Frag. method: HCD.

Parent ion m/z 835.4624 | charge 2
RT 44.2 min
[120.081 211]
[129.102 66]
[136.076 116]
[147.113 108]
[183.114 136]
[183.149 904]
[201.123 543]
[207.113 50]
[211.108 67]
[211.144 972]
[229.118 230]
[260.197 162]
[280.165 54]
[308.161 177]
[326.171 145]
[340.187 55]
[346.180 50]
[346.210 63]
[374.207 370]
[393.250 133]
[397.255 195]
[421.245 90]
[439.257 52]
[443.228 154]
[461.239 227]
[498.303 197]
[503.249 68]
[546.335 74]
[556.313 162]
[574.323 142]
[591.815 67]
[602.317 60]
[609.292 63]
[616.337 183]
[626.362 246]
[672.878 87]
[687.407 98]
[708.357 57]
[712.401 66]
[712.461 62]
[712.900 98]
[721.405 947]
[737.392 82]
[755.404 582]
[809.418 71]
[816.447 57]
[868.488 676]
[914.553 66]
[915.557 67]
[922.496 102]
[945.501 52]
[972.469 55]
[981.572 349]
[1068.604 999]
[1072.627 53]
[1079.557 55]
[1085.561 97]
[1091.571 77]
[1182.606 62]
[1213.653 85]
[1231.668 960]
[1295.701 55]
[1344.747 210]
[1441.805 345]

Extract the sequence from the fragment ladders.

The precursor, m/z 835.4624 with charge state 2+, has neutral mass 1668.910 Da.

y-ion series, C-terminus onward, starting at 19.018 (water plus a proton):
y1 147.113: +128.095 = K
y2 260.197: +113.084 = L/I
y3 397.255: +137.058 = H
y4 498.303: +101.048 = T
y5 626.362: +128.059 = Q
y6 755.404: +129.042 = E
y7 868.488: +113.084 = L/I
y8 981.572: +113.084 = L/I
y9 1068.604: +87.032 = S
y10 1231.668: +163.064 = Y
y11 1344.747: +113.079 = L/I
y12 1441.805: +97.058 = P
Step from the final y ion to the whole peptide (MH+): 228.11 = a gap, perhaps D + L/I, or E + V, or M + P

b series, N-terminal end first, starting from the mass of a proton (1.007):
b2 229.118: +228.111 = a gap, perhaps D + L/I, or E + V, or M + P
b3 326.171: +97.053 = P
b4 439.257: +113.086 = L/I
b5 602.317: +163.060 = Y

These steps get as far as <228.111>PLYSLLEQTHLK, leaving the gaps open. L = Leu or Ile.

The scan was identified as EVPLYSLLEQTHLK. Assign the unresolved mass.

EV weighs 228.111, for the gap of 228.111.
Calculated mass 1668.909 Da; observed 1668.910 Da.

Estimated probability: 99%
Ions assigned:
- 129.102: y1-H2O
- 136.076: imm(Y)
- 147.113: y1
- 183.149: PL-CO internal
- 201.123: a2
- 211.108: b2-H2O
- 211.144: PL internal
- 229.118: b2
- 260.197: y2
- 308.161: b3-H2O
- 326.171: b3
- 374.207: PLY internal
- 397.255: y3
- 421.245: b4-H2O
- 439.257: b4
- 461.239: PLYS internal
- 498.303: y4
- 574.323: a5
- 602.317: b5
- 616.337: y10^2
- 626.362: y5
- 672.878: y11^2
- 687.407: PLYSLL internal
- 712.401: y12-H2O^2
- 712.900: y12-H2O^2 isotope
- 721.405: y12^2
- 737.392: y6-H2O
- 755.404: y6
- 868.488: y7
- 981.572: y8
- 1068.604: y9
- 1213.653: y10-H2O
- 1231.668: y10
- 1344.747: y11
- 1441.805: y12